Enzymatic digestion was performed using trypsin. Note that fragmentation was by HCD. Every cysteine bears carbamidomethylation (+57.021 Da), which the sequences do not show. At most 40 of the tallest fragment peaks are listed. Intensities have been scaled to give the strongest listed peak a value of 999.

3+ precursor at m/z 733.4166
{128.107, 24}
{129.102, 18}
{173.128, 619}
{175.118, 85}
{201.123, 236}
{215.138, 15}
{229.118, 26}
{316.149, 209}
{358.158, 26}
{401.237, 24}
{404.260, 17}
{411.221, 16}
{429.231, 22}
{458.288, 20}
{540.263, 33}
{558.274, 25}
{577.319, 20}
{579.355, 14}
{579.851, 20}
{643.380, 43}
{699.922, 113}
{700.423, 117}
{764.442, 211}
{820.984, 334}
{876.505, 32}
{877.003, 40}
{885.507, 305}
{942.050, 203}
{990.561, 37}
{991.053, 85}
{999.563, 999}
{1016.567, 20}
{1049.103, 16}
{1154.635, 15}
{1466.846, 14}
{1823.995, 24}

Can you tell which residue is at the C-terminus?
It is arginine (R).

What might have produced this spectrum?
TVDLELELQIELLRETKR
Match confidence: 0.99

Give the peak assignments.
{"y16²⁺": 999.56, "a2": 173.13, "y13²⁺": 820.98, "y14²⁺": 885.51, "b2": 201.12, "y12²⁺": 764.44, "b3": 316.15, "y15²⁺": 942.05, "y11²⁺ iso1": 700.42, "y11²⁺": 699.92, "y1": 175.12, "y16-NH3²⁺": 991.05, "y10²⁺": 643.38, "y14-H2O²⁺ iso1": 877.00, "y16-H2O²⁺": 990.56, "b5-H2O": 540.26, "y14-H2O²⁺": 876.51, "DL internal": 229.12, "DLE internal": 358.16, "b5": 558.27, "a4": 401.24, "b4": 429.23, "y7²⁺": 458.29, "y3": 404.26, "y17²⁺": 1049.10, "b4-H2O": 411.22, "b10": 1154.64, "y9²⁺": 579.36}

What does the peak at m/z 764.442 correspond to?
Ion: y12²⁺. m/z: 764.442. Corresponds to the last 12 residues (ELQIELLRETKR), charge 2+.

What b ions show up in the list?
b2, b3, b4, b5 and b10.

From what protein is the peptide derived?
Arfaptin-2 (ARFIP2, P53365), residues 121 to 138.

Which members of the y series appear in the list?
y1, y3, y7, y9, y10, y11, y12, y13, y14, y15, y16 and y17.